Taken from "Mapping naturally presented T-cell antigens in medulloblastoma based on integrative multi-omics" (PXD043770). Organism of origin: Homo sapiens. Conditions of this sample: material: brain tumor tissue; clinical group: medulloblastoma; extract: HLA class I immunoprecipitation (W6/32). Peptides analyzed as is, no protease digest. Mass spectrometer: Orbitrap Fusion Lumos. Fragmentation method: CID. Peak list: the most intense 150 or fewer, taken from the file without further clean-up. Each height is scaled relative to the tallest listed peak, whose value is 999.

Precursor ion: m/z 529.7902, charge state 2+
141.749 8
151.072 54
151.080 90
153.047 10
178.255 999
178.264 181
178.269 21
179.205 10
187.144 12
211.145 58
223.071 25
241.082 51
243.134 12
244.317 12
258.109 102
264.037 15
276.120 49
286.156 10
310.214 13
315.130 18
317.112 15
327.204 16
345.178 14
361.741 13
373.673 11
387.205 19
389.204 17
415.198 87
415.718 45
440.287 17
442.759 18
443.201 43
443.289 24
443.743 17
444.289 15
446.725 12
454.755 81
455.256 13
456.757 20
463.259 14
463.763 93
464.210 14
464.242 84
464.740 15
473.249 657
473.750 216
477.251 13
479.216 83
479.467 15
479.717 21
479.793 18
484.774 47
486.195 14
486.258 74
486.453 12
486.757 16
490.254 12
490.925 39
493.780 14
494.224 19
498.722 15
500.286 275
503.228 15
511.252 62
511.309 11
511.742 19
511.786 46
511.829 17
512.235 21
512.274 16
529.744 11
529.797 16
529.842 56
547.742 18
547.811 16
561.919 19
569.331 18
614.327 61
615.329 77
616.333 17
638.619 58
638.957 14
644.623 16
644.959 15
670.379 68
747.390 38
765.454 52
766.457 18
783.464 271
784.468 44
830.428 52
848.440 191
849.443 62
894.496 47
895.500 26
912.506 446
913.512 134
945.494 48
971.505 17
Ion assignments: 211.145 is b(2)+; 243.134 is IE internal; 258.109 is y(2)-H2O+; 276.120 is y(2)+; 327.204 is PTK internal; 389.204 is y(3)+; 415.718 is y(7)-H2O++; 440.287 is b(4)+; 456.757 is b(8)++; 464.242 is y(8)-H2O++; 464.740 is y(8)-H2O++ iso1; 473.249 is y(8)++; 473.750 is y(8)++ iso1; 490.254 is y(4)+; 569.331 is b(5)+; 670.379 is b(6)+; 747.390 is y(6)+; 765.454 is b(7)-H2O+; 766.457 is b(7)-H2O+ iso1; 783.464 is b(7)+; 784.468 is b(7)+ iso1; 830.428 is y(7)-H2O+; 848.440 is y(7)+; 849.443 is y(7)+ iso1; 894.496 is b(8)-H2O+; 895.500 is b(8)-H2O+ iso1; 912.506 is b(8)+; 913.512 is b(8)+ iso1; 945.494 is y(8)+
First choice: LPTKETIEQ (99%)
Modifications: none; Precursor error: +0.3 ppm; Bonds covered: 8 of 8; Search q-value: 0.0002; Protein match: Thymosin beta-10 (TMSB10, P63313); Location: 29-37